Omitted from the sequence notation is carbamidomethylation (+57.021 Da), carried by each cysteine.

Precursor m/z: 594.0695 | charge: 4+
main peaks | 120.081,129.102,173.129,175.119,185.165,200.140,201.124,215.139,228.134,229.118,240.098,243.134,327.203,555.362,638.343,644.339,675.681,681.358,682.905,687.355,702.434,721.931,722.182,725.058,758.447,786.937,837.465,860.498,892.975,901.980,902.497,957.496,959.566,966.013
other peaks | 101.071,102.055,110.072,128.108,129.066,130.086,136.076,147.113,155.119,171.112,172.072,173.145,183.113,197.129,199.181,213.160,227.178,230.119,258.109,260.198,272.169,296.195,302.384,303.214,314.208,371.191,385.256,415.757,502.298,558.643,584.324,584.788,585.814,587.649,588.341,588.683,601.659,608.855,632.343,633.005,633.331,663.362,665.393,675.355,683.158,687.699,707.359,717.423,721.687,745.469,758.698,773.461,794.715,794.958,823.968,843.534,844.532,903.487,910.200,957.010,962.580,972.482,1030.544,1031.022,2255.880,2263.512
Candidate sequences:
1) SLLEQETENLRTEISKLNQK, probability 99%
Mods: none
Molecular formula: C100H173N29O37
Monoisotopic mass: 2372.2547 Da
Intensity explained: 44%
Bonds covered: 13 of 19
Residues whose order the peaks leave open: S1-L2, E8-N9, R11-T12, S15-K16, L17-Q19
Ions assigned: 147.113 is y(1), 502.298 is y(4), 717.423 is y(6), 415.757 is y(7)²⁺, 959.566 is y(8), 608.855 is y(10)²⁺, 665.393 is y(11)²⁺, 786.937 is y(13)²⁺, 837.465 is y(14)²⁺, 558.643 is y(14)³⁺, 901.980 is y(15)²⁺, 601.659 is y(15)³⁺, 966.013 is y(16)²⁺, 644.339 is y(16)³⁺, 1030.544 is y(17)²⁺, 687.355 is y(17)³⁺, 725.058 is y(18)³⁺, 201.124 is b(2), 314.208 is b(3), 129.102 is y(1)-H2O, 130.086 is y(1)-NH3, 892.975 is y(15)-H2O²⁺, 957.010 is y(16)-H2O²⁺, 957.496 is y(16)-NH3²⁺, 183.113 is b(2)-H2O, 296.195 is b(3)-H2O, 173.129 is a(2), 371.191 is internal-LEQ, 101.071 is immonium Q, 102.055 is immonium E
Apparently also in the isolation window: NIVSAFGIIPR (2+, m/z 593.85): 175.119 is y(1), 228.134 is b(2), 272.169 is y(2), 327.203 is b(3), 385.256 is y(3), 555.362 is y(5), 632.343 is b(6), 702.434 is y(6), 773.461 is y(7), 860.498 is y(8)

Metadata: Sample from Homo sapiens. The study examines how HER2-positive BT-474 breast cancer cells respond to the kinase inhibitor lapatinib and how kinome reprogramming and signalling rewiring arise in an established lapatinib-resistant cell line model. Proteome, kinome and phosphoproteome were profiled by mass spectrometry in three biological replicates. Conditions of this sample: material: cultured breast cancer cells. The digest was prepared with trypsin. Fragmentation type: HCD.